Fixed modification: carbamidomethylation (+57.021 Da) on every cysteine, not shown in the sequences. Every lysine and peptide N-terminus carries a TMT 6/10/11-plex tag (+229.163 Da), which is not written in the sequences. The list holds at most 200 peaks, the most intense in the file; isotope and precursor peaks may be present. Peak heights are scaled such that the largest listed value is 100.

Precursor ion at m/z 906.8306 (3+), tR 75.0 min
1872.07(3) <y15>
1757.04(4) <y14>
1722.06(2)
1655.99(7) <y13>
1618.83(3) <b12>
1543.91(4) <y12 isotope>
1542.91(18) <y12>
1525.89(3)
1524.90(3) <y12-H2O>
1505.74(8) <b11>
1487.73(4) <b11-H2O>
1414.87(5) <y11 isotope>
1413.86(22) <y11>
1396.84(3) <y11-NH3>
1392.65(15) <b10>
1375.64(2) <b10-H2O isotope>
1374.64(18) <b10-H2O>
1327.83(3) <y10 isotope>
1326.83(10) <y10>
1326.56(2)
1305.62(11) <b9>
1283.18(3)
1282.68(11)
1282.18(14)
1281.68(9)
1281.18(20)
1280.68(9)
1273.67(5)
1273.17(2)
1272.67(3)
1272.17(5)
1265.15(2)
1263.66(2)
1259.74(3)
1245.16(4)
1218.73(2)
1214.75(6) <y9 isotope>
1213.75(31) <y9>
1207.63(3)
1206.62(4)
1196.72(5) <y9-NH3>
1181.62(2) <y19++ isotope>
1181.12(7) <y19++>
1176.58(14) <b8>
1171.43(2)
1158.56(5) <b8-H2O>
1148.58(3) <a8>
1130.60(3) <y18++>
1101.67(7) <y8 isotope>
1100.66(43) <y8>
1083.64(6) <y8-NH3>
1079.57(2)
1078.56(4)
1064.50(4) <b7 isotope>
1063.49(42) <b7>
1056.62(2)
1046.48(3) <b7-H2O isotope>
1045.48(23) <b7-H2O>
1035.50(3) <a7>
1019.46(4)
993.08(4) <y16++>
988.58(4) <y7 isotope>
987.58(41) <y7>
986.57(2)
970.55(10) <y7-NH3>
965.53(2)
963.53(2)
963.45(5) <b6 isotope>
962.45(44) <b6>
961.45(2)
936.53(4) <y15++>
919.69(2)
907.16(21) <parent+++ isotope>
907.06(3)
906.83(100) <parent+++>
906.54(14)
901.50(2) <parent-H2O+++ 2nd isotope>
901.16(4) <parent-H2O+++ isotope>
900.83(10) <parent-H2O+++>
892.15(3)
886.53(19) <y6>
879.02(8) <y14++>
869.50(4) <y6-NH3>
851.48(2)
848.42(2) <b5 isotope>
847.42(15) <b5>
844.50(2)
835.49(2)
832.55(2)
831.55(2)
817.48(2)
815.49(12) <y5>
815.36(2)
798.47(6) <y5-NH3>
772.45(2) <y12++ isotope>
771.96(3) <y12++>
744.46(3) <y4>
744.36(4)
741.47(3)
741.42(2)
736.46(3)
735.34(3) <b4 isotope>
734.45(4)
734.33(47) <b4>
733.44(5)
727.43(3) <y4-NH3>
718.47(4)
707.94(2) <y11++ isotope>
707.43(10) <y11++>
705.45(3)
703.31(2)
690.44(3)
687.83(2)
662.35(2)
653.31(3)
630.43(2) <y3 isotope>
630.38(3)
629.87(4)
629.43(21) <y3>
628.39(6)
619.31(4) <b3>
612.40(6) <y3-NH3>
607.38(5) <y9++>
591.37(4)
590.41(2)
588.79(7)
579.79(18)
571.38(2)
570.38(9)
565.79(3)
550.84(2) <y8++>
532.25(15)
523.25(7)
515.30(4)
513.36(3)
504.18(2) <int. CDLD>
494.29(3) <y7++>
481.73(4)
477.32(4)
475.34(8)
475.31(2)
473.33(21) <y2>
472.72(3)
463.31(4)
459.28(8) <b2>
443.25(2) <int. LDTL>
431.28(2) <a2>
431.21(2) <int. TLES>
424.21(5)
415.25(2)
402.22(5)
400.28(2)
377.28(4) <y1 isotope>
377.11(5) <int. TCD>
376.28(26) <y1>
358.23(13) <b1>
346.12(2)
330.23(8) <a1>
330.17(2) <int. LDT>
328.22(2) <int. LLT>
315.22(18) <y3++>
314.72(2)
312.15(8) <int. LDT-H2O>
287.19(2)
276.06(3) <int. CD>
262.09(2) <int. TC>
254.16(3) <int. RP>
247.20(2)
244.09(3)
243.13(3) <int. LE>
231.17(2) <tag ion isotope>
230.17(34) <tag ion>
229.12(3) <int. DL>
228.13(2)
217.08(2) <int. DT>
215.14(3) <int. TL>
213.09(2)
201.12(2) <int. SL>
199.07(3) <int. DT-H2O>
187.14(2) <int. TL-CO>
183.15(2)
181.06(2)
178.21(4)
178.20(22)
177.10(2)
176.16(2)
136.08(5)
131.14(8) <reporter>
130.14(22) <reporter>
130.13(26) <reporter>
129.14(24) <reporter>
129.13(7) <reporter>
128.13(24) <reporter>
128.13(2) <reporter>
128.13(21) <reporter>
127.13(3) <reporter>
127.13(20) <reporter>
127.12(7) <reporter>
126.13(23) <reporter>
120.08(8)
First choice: QTCDLDTLESLLLTAADRPK
Estimated probability: 0.99
Runners-up: none
Theoretical neutral mass: 2717.4675 Da | Precursor mass error: +0.9 ppm | Share of listed intensity explained: 75% | Cleavages seen: 19 of 19 | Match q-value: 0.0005 | Observed mass: 2717.470 Da

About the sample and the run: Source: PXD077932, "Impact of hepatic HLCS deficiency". Derived from Mus musculus. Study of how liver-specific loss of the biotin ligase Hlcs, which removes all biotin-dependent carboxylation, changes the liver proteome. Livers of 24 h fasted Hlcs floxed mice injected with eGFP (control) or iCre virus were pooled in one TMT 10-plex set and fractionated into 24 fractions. The sample: run type: fraction series; material: liver; genotype: Hlcs floxed; time: 24 h fasted; tmt mix: eGFP-injected control and iCre-injected Hlcs liver knockout; fraction: 4. Digestion enzyme: trypsin. Precursors were fragmented using HCD; instrument: Orbitrap Fusion Lumos.